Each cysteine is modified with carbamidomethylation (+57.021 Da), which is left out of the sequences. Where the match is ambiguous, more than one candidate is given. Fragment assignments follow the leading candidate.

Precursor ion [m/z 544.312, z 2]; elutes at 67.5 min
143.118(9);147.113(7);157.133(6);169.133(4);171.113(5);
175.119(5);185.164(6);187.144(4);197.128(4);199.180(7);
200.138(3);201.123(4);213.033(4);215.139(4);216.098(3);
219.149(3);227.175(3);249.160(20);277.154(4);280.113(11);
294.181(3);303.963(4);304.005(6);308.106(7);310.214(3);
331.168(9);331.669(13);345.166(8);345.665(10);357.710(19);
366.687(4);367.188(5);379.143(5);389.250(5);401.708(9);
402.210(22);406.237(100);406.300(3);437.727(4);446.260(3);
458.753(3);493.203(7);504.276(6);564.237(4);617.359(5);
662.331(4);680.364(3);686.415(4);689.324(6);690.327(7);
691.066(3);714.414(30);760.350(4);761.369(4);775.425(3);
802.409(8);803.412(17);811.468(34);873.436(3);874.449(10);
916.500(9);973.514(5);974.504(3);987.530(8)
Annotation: y7++ at 406.24, y7 at 811.47, y6 at 714.41, a2 at 249.16, y6++ at 357.71, y4 at 504.28, y3 at 389.25, y5 at 617.36, y1 at 175.12, b2 at 277.15, internal TI-H2O at 197.13, internal TI at 215.14, internal TI-CO at 187.14
Candidate: LYPPLDTIR
Match probability: 99%
Other possibilities: -
Intensity explained: 44%
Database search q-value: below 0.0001
Protein: Malic enzyme (ME1, B8Y898)
Organism: Bos taurus
Neutral mass: 1086.609 Da
Order not shown by the fragments: L1-Y2, T7-I8

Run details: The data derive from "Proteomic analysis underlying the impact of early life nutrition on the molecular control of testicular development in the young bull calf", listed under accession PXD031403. The sample material stems from Bos taurus. Sample conditions: material: testes parenchyma. Cleaved with trypsin. Run on Q Exactive, fragmented with HCD.